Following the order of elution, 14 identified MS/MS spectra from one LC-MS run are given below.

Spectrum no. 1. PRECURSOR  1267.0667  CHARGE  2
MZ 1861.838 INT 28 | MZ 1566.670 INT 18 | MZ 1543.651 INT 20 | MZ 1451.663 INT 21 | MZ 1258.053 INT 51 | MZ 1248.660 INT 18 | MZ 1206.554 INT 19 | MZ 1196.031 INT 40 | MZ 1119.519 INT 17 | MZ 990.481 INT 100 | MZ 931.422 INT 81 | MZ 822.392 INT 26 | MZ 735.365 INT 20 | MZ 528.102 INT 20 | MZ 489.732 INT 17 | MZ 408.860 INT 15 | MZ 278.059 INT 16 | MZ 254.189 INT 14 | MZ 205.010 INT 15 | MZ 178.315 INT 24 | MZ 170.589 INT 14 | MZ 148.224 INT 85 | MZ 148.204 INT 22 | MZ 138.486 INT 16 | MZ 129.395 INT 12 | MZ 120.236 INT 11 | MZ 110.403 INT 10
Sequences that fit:
  AAGGEQTGPPTDSSASEPASTSSSPTR: 0.90
Monoisotopic mass: 2532.1212 Da
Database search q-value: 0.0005
Stretches of unproven order: G3-G8, P9-T11, S13-A15, P18-A19, T21-R27
Fragment ions: 735.365 y7; 822.392 y8; 931.422 y19^2+; 990.481 y10; 1119.519 y11; 1196.031 y25^2+; 1206.554 y12; 1258.053 parent-H2O^2+; 1451.663 y15; 1543.651 b17; 1566.670 y16; 1861.838 y19

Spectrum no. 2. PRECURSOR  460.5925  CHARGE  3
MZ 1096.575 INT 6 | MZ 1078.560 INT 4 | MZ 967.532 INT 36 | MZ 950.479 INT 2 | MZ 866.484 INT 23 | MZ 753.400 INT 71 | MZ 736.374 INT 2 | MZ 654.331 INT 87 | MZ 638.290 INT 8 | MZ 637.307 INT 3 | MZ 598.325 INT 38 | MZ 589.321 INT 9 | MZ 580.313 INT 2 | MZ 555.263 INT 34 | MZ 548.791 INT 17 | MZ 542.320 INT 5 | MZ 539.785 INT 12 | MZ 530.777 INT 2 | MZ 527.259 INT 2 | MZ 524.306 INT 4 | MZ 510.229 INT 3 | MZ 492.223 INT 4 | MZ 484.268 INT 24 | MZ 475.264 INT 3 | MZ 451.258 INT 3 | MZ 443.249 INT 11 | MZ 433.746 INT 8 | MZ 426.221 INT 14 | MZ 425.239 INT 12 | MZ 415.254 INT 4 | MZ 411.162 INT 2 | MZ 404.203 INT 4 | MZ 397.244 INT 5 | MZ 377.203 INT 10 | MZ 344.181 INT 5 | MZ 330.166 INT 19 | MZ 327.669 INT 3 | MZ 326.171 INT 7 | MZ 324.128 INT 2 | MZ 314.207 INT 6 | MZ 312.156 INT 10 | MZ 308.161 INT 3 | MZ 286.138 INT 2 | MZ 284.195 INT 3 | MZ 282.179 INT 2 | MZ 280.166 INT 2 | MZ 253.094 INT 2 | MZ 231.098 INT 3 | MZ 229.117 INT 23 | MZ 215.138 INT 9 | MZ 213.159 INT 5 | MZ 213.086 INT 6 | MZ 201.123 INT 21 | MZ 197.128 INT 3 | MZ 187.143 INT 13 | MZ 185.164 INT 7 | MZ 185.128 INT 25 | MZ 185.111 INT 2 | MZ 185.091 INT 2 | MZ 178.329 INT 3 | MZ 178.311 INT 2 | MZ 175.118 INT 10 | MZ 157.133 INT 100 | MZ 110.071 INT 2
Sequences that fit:
  AIVETLVVENHR: 0.99
Monoisotopic mass: 1378.7569 Da
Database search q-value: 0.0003
Stretches of unproven order: A1-I2, N10-H11
Fragment ions: 110.071 immonium H; 157.133 a2; 175.118 y1; 185.128 b2; 185.164 internal IV-CO; 187.143 internal TL-CO; 197.128 internal TL-H2O; 201.123 internal VE-CO; 213.086 internal ET-H2O; 213.159 internal IV; 215.138 internal TL; 229.117 internal VE; 231.098 internal ET; 284.195 b3; 312.156 internal VET-H2O; 314.207 internal TLV; 326.171 internal ETL-H2O; 327.669 y5^2+; 330.166 internal VET; 344.181 internal ETL; 377.203 y6^2+; 426.221 y3; 433.746 y7^2+; 443.249 internal IVET; 475.264 y8-H2O^2+; 484.268 y8^2+; 539.785 y9-H2O^2+; 548.791 y9^2+; 555.263 y4; 589.321 y10-H2O^2+; 598.325 y10^2+; 637.307 y5-NH3; 654.331 y5; 736.374 y6-NH3; 753.400 y6; 866.484 y7; 967.532 y8; 1078.560 y9-H2O; 1096.575 y9

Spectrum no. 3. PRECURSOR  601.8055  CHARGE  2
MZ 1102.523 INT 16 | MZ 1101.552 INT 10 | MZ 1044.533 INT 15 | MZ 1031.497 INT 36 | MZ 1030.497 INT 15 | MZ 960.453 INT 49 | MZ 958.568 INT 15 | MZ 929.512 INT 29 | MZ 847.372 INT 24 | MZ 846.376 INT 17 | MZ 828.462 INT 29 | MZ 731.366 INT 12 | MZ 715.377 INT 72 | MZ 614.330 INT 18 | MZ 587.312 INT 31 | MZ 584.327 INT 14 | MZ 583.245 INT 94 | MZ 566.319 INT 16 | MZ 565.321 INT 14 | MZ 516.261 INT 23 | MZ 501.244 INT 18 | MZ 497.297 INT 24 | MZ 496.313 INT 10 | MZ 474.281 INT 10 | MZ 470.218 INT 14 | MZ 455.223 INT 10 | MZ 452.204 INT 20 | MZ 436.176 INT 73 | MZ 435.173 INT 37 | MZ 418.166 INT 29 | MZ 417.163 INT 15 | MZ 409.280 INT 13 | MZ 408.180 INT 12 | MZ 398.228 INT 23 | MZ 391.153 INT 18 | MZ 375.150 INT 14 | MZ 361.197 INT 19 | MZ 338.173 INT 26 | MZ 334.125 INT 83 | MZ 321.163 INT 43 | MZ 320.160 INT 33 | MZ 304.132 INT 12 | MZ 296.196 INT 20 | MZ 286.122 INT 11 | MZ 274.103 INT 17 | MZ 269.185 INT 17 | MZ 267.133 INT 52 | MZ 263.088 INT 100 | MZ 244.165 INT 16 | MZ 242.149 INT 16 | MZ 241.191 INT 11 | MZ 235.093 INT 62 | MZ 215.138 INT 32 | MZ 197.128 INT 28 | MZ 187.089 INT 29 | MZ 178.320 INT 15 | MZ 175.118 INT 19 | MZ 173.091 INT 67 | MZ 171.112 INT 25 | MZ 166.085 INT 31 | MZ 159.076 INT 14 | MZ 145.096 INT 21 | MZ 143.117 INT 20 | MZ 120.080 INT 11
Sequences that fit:
  TGDTLTLYYR: 0.99
Monoisotopic mass: 1201.5979 Da
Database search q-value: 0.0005
Stretches of unproven order: none
Fragment ions: 159.076 b2; 175.118 y1; 274.103 b3; 375.150 b4; 470.218 b5-H2O; 501.244 y3; 614.330 y4; 715.377 y5; 828.462 y6; 929.512 y7; 1044.533 y8; 1101.552 y9

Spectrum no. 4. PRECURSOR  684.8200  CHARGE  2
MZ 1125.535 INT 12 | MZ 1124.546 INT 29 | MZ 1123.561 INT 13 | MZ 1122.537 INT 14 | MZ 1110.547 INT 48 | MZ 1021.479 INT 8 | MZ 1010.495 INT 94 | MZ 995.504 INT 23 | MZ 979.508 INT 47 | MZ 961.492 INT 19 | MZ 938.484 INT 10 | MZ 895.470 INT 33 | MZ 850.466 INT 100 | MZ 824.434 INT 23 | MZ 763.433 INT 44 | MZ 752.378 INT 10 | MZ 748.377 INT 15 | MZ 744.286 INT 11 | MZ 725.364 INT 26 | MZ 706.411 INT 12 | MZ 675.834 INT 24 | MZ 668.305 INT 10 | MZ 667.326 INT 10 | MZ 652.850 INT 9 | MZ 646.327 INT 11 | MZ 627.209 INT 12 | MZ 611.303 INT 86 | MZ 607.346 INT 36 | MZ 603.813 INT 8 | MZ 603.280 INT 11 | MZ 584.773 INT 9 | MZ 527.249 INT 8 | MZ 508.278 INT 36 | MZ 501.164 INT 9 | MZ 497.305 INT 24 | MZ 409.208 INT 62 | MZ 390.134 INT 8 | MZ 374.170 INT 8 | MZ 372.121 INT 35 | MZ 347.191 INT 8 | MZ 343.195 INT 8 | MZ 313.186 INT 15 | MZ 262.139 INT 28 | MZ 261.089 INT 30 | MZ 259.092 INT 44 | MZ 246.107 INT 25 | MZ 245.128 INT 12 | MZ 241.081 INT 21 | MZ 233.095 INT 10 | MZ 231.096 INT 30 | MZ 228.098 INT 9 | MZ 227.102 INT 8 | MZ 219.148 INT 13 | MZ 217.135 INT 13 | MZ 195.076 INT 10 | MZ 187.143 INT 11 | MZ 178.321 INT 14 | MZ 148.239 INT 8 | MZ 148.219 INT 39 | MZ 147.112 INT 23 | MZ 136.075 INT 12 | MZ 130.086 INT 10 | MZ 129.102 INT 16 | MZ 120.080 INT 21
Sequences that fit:
  EEMESGVVVFDK: 0.99
Monoisotopic mass: 1367.6279 Da
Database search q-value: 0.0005
Stretches of unproven order: none
Fragment ions: 120.080 immonium F; 129.102 y1-H2O; 130.086 y1-NH3; 147.112 y1; 231.096 a2; 233.095 internal EM-CO; 241.081 b2-H2O; 259.092 b2; 261.089 internal EM; 262.139 y2; 343.195 internal SGVV; 372.121 b3-H2O; 390.134 b3; 409.208 y3; 501.164 b4-H2O; 508.278 y4; 607.346 y5; 706.411 y6; 744.286 b7-H2O; 763.433 y7; 850.466 y8; 961.492 y9-H2O; 979.508 y9; 1110.547 y10

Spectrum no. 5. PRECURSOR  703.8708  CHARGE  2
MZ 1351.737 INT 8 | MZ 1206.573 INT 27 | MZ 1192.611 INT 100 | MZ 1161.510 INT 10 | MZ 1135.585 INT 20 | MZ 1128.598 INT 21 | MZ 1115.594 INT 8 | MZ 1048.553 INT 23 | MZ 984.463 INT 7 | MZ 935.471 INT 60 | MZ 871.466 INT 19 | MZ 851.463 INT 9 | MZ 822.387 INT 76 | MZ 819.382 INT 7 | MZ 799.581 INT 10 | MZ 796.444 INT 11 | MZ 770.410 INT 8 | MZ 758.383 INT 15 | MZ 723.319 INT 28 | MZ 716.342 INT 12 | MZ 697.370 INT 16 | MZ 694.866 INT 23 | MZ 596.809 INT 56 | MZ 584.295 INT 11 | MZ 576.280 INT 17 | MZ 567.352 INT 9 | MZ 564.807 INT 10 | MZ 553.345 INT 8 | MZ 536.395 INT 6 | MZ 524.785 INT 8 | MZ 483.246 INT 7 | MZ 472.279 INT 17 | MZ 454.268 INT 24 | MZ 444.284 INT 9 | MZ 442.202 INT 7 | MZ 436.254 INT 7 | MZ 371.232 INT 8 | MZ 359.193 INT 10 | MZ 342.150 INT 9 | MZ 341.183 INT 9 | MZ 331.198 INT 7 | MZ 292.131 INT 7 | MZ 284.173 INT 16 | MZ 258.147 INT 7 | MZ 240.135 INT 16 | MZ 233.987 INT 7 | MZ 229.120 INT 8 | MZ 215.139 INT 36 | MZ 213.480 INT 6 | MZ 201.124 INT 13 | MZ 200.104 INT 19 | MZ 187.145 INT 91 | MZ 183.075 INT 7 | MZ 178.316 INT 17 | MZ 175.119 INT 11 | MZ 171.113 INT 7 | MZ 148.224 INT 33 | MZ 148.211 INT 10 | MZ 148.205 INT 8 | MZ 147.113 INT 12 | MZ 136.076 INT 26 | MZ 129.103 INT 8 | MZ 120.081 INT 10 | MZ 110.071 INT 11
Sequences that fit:
  TLGSLIVM[+15.9949]YEHK: 0.99
Monoisotopic mass: 1405.7275 Da
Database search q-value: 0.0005
Stretches of unproven order: T1-L2, Y9-E10
Fragment ions: 110.071 immonium H; 129.103 y1-H2O; 136.076 immonium Y; 147.113 y1; 171.113 internal LG; 187.145 a2; 201.124 internal SL; 215.139 b2; 240.135 internal LGS-H2O; 258.147 internal LGS; 284.173 y2; 331.198 a4; 341.183 b4-H2O; 359.193 b4; 371.232 internal LGSL; 444.284 a5; 454.268 b5-H2O; 472.279 b5; 524.785 y8^2+; 564.807 y10-CH4SO^2+; 567.352 b6-H2O; 576.280 y4; 596.809 y10^2+; 694.866 parent-H2O^2+; 723.319 y5; 758.383 y6-CH4SO; 822.387 y6; 871.466 y7-CH4SO; 935.471 y7; 1048.553 y8; 1135.585 y9; 1192.611 y10

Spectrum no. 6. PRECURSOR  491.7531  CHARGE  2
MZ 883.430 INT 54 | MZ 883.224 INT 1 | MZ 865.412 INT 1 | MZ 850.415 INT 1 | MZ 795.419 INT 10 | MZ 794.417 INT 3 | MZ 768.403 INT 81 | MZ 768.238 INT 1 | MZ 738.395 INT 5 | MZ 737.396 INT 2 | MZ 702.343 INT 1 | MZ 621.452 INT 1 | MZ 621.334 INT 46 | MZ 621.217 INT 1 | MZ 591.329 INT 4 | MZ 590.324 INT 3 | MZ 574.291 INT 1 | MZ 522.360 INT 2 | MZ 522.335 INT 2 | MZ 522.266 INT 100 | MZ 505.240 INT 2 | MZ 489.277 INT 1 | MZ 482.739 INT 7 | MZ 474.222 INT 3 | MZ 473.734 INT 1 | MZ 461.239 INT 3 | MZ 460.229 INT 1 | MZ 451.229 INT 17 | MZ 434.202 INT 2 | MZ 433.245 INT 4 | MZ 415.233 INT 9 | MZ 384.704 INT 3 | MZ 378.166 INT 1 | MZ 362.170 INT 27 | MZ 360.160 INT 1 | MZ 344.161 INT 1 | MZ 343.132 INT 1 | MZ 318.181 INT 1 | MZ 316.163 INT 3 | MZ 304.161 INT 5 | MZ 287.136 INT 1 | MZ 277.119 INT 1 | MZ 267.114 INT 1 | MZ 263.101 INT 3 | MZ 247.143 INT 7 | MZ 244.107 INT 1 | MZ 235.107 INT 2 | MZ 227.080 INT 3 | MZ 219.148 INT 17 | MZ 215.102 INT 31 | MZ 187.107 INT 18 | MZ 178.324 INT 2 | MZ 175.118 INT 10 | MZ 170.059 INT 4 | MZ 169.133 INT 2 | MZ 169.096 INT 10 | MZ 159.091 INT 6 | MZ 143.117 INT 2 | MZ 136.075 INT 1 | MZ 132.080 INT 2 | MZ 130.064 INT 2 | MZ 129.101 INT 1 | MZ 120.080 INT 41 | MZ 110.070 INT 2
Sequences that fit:
  VDFVAFER: 0.99
Monoisotopic mass: 981.4920 Da
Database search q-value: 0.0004
Stretches of unproven order: none
Fragment ions: 120.080 immonium F; 175.118 y1; 187.107 a2; 215.102 b2; 219.148 internal FV-CO; 235.107 internal DF-CO; 247.143 internal FV; 263.101 internal DF; 277.119 internal FE; 287.136 y2-NH3; 304.161 y2; 318.181 internal FVA; 344.161 b3-H2O; 362.170 b3; 384.704 y6^2+; 433.245 a4; 434.202 y3-NH3; 451.229 y3; 461.239 b4; 505.240 y4-NH3; 522.266 y4; 621.334 y5; 768.403 y6; 865.412 y7-H2O; 883.430 y7

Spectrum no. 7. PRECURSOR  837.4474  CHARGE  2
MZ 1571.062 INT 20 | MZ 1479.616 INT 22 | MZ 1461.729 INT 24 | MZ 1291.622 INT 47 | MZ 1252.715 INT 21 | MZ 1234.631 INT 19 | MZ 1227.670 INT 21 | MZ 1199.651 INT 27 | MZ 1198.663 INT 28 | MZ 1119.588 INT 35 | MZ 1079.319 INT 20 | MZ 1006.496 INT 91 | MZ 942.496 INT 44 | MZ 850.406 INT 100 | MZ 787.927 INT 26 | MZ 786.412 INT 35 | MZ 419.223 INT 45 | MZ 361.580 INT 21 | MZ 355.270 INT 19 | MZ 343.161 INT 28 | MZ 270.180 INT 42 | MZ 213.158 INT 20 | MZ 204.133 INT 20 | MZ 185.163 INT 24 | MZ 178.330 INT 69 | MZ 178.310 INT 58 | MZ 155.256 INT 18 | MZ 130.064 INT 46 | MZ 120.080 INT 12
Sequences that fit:
  VLGLGDLGVGGM[+15.9949]GISQGK: 0.99
Monoisotopic mass: 1672.8818 Da
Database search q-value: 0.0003
Stretches of unproven order: V1-L2, G5-D6, G8-V9, G10-I14, S15-Q16, G17-K18
Fragment ions: 185.163 a2; 204.133 y2; 213.158 b2; 270.180 b3; 343.161 internal GLGD; 419.223 y4; 786.412 y9-CH4SO; 850.406 y9; 942.496 y11-CH4SO; 1006.496 y11; 1119.588 y12; 1291.622 y14; 1461.729 y16

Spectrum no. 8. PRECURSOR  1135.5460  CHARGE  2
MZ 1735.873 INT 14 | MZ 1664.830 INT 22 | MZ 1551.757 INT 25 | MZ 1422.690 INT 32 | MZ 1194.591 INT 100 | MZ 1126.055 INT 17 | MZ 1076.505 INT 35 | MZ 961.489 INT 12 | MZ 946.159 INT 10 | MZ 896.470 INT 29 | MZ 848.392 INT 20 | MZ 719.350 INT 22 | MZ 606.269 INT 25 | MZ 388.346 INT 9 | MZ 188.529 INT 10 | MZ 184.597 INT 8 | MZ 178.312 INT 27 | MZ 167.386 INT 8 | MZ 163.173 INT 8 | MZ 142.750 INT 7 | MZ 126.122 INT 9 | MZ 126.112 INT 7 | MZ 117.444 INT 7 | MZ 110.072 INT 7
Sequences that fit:
  FYSHAIELDPSNPSYFLNR: 0.90
Monoisotopic mass: 2269.0804 Da
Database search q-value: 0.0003
Stretches of unproven order: F1-H4, P10-N12, P13-R19
Fragment ions: 110.072 immonium H; 606.269 b5; 719.350 b6; 848.392 b7; 896.470 y7; 961.489 b8; 1076.505 b9; 1194.591 y10; 1422.690 y12; 1551.757 y13; 1664.830 y14; 1735.873 y15

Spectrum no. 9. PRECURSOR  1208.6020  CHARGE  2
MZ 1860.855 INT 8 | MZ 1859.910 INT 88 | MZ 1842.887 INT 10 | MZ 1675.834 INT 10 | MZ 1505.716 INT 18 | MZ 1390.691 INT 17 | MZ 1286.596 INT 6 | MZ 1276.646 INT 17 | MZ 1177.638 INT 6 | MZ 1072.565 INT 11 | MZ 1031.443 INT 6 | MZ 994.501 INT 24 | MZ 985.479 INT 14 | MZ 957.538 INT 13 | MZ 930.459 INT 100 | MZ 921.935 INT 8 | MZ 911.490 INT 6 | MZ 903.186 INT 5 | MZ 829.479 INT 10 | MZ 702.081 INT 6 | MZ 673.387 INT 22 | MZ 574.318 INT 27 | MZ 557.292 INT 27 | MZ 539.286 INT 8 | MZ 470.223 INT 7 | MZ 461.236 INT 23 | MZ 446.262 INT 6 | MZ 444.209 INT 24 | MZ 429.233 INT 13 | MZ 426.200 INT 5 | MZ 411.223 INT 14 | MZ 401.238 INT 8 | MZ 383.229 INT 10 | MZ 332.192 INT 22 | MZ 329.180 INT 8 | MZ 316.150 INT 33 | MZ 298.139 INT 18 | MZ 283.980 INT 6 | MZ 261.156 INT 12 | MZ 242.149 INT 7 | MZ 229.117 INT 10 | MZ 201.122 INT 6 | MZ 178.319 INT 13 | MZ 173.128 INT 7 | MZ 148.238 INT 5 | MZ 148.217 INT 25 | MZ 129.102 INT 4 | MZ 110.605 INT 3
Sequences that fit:
  IDSLQPSGLDNGFDQGVVLEANK: 0.99
Monoisotopic mass: 2415.1918 Da
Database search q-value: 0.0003
Stretches of unproven order: I1-D2, P6-S7, G8-L9, G12-F13, G16-V17, N22-K23
Fragment ions: 129.102 y1-H2O; 201.122 a2; 229.117 b2; 242.149 internal LQ; 261.156 y2; 298.139 b3-H2O; 316.150 b3; 329.180 internal SLQ; 332.192 y3; 401.238 a4; 411.223 b4-H2O; 429.233 b4; 444.209 y4-NH3; 461.236 y4; 470.223 internal PSGLD; 539.286 b5-H2O; 557.292 b5; 574.318 y5; 673.387 y6; 829.479 y8; 911.490 b9; 921.935 y18-NH3^2+; 930.459 y18^2+; 957.538 y9; 985.479 y19-H2O^2+; 994.501 y19^2+; 1072.565 y10; 1276.646 y12; 1390.691 y13; 1505.716 y14; 1675.834 y16; 1842.887 b18; 1859.910 y18

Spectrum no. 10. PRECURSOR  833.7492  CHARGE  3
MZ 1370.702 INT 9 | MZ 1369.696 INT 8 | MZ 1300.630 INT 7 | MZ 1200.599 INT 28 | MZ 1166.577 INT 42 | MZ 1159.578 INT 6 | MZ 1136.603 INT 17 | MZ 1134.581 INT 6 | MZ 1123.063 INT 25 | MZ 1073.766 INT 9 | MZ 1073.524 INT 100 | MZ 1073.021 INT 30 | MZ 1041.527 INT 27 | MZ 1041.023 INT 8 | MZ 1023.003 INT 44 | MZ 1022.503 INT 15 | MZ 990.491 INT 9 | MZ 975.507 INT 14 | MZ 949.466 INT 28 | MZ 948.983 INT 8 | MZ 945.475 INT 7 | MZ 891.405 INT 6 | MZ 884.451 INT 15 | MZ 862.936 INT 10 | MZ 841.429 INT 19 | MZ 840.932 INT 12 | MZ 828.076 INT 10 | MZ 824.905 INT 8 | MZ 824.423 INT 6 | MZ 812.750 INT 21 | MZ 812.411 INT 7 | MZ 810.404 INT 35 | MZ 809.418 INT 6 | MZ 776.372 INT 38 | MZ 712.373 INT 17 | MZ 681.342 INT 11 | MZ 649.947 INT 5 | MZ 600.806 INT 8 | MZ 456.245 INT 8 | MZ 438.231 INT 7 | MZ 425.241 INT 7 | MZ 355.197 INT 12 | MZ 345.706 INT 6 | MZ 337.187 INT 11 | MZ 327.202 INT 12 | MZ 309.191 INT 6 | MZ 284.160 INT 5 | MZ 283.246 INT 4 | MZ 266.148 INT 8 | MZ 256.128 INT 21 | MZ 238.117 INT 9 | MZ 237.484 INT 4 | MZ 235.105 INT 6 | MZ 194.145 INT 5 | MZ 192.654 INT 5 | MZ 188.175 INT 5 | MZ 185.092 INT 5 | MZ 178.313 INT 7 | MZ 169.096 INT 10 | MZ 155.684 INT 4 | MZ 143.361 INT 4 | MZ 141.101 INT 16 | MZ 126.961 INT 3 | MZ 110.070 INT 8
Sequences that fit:
  APSVTFESPVFHPLVDPVSGNM[+15.9949]R: 0.90
Monoisotopic mass: 2498.2264 Da
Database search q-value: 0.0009
Stretches of unproven order: A1-P2, P9-H12, P13-V15, P17-R23
Fragment ions: 110.070 immonium H; 141.101 a2; 169.096 b2; 238.117 b3-H2O; 256.128 b3; 266.148 internal PSV-H2O; 284.160 internal PSV; 327.202 a4; 337.187 b4-H2O; 355.197 b4; 425.241 internal PLVD; 438.231 b5-H2O; 456.245 b5; 600.806 y11^2+; 712.373 y7-CH4SO; 776.372 y7; 828.076 parent-NH3^3+; 840.932 y15^2+; 841.429 y15^2+ isotope; 884.451 y16^2+; 891.405 y8; 948.983 y17^2+; 1022.503 y18^2+; 1041.023 y19-CH4SO^2+; 1073.021 y19^2+; 1136.603 y11-CH4SO; 1200.599 y11

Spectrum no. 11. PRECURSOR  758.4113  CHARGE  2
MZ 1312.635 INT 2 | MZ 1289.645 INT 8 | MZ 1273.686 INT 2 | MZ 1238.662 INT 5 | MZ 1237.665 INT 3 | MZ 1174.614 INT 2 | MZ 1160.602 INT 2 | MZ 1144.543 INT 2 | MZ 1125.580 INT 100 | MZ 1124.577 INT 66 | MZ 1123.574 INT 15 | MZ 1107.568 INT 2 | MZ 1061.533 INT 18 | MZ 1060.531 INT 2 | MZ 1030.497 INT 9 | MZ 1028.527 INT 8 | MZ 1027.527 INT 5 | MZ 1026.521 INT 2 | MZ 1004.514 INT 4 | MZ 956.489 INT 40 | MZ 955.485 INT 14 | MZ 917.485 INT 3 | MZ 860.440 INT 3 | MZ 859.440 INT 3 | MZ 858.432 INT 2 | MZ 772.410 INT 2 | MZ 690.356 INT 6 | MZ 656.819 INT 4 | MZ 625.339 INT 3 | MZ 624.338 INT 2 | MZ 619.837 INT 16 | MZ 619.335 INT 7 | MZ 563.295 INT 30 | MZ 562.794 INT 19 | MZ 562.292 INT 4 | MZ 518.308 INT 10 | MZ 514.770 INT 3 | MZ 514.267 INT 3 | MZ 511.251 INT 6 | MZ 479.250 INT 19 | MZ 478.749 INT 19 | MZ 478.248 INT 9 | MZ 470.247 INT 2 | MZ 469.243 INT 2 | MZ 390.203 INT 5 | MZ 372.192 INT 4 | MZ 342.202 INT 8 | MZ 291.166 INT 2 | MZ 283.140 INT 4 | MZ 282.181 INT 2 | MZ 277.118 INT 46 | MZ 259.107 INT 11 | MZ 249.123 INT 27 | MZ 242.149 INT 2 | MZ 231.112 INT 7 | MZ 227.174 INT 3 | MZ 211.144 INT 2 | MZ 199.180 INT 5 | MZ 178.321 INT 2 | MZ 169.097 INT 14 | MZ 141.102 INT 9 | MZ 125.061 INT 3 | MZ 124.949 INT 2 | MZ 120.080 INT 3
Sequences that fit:
  LIDIGSNLGDPVFR: 0.90
Monoisotopic mass: 1514.8093 Da
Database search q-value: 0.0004
Stretches of unproven order: N7-L8, G9-D10, P11-R14
Fragment ions: 120.080 immonium F; 199.180 a2; 227.174 b2; 342.202 b3; 518.308 y4; 690.356 y6; 917.485 y8; 1004.514 y9; 1061.533 y10; 1174.614 y11; 1289.645 y12
Likely interfering peptide: EFLPAPSFIGYGSK (2+), giving 277.118 b2; 291.166 y3; 390.203 b3; 511.251 y5; 624.338 y6; 858.432 y8; 955.485 y9; 1026.521 y10; 1123.574 y11

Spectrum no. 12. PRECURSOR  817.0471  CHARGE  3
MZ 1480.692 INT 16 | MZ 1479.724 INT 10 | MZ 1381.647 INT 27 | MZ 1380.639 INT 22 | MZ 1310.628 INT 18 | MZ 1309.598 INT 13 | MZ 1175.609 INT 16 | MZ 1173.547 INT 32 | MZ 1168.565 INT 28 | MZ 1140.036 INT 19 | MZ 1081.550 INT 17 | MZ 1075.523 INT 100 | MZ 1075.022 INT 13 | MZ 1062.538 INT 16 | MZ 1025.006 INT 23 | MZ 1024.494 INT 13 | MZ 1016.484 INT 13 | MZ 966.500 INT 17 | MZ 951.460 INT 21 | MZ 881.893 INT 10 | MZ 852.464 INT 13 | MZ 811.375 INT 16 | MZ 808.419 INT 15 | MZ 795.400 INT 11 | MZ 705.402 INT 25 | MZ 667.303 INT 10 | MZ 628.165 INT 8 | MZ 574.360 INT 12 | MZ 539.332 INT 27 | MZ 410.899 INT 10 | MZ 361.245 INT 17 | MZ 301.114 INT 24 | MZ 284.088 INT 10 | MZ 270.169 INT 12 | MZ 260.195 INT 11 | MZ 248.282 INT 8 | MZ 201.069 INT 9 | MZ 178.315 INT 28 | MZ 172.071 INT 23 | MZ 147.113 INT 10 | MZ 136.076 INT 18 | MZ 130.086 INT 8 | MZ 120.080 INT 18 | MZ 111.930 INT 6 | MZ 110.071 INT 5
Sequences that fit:
  NGETFNGHLVAC[+125.0477]DNFMNVTLK: 0.99
Monoisotopic mass: 2448.1202 Da
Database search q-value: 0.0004
Stretches of unproven order: N1-G2, F5-L9, N17-V18
Fragment ions: 110.071 immonium H; 120.080 immonium F; 130.086 y1-NH3; 147.113 y1; 172.071 b2; 260.195 y2; 284.088 b3-NH3; 301.114 b3; 361.245 y3; 574.360 y5; 705.402 y6; 811.375 parent-NH3^3+; 852.464 y7; 966.500 y8; 1024.494 y17^2+; 1075.022 y18^2+; 1081.550 y9; 1309.598 y10; 1380.639 y11; 1381.647 y11 isotope; 1479.724 y12

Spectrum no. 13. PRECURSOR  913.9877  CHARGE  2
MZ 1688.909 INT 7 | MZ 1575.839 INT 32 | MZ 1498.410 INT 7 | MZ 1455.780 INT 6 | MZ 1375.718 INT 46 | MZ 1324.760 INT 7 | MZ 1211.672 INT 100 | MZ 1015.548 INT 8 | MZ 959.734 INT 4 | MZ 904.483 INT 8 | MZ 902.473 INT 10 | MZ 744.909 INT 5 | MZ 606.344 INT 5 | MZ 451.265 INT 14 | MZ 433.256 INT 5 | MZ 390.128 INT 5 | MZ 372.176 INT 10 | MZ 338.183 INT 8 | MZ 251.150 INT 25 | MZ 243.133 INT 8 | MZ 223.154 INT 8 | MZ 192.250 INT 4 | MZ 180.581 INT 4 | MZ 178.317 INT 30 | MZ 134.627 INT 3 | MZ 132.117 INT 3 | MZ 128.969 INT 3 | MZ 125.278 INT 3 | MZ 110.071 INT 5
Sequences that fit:
  LEEMLPVILQNTSSPR: 0.90
Monoisotopic mass: 1825.9608 Da
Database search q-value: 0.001
Stretches of unproven order: L1-E2, P6-V7, L9-R16
Fragment ions: 243.133 b2; 372.176 b3; 606.344 y11^2+; 902.473 y8; 1015.548 y9; 1211.672 y11; 1324.760 y12; 1455.780 y13

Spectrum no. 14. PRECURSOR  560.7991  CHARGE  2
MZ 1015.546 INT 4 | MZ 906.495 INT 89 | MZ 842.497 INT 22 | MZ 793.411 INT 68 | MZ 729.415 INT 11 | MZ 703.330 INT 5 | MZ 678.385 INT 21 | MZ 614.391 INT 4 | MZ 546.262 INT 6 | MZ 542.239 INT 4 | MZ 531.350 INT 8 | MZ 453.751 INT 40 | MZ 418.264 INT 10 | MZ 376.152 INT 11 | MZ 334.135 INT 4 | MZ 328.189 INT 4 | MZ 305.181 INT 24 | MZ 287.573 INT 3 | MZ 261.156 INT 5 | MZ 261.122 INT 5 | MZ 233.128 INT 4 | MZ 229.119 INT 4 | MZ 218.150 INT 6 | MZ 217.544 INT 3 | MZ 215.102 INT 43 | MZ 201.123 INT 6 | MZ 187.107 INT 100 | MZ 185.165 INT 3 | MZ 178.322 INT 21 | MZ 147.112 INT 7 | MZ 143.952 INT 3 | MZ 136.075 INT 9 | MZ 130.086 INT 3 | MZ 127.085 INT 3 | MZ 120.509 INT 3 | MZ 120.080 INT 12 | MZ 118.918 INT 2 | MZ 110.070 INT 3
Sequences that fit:
  DVLDM[+15.9949]ILSAK: 0.99
Monoisotopic mass: 1119.5846 Da
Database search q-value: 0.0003
Stretches of unproven order: D1-V2
Fragment ions: 130.086 y1-NH3; 147.112 y1; 187.107 a2; 201.123 y2-NH3; 215.102 b2; 218.150 y2; 229.119 internal LD; 305.181 y3; 328.189 b3; 376.152 internal LDM[+15.9949]; 418.264 y4; 453.751 y8^2+; 531.350 y5; 678.385 y6; 703.330 b6; 729.415 y7-CH4SO; 793.411 y7; 842.497 y8-CH4SO; 906.495 y8

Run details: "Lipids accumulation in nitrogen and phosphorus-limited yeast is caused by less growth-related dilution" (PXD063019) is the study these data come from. Species listed for the study: Yarrowia lipolytica and Rhodotorula toruloides. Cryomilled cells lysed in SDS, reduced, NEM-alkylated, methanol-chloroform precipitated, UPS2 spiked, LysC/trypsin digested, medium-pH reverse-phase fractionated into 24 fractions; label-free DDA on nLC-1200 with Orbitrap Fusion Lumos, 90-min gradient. Conditions of this sample: strain: IFO0880; material: cells; method: label-free data-dependent acquisition, Orbitrap Fusion Lumos. Cleaved with trypsin. Tandem mass spectra were obtained by HCD.